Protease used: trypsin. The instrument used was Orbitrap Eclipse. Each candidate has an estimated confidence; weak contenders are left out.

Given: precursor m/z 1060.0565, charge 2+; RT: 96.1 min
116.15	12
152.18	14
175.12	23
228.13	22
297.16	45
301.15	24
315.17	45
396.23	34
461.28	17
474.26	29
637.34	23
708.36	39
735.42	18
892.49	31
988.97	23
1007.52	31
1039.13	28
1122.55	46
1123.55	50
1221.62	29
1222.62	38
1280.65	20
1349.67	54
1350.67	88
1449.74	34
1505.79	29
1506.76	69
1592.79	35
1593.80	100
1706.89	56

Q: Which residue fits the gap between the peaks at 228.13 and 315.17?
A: Taking the difference yields 87.04, in agreement with serine (S), residue mass 87.03.

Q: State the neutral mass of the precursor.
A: 2118.098 Da [(m/z − 1.00728) × 2].

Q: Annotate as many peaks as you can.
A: [(175.12, "y1"), (474.26, "y4"), (637.34, "y5"), (708.36, "y6"), (892.49, "y8"), (1007.52, "y9"), (1122.55, "y10"), (1221.62, "y11"), (1349.67, "y12"), (1592.79, "y15"), (228.13, "b2"), (315.17, "b3"), (297.16, "b3-18"), (396.23, "b4-18"), (1280.65, "b13-18"), (301.15, "internal NSV"), (1123.55, "y10 iso1"), (1222.62, "y11 iso1"), (1350.67, "y12 iso1")]

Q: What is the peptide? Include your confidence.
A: INSVLSGVQVDDALAYGLER
P(correct): 99%

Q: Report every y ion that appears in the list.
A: y1, y4, y5, y6, y8, y9, y10, y11, y12 and y15.

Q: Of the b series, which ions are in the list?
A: b2 and b3.

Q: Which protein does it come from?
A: ABC transporter B member 28 (KIW84_013051, A0A9D5GX69, Pisum sativum), residues 403 to 422.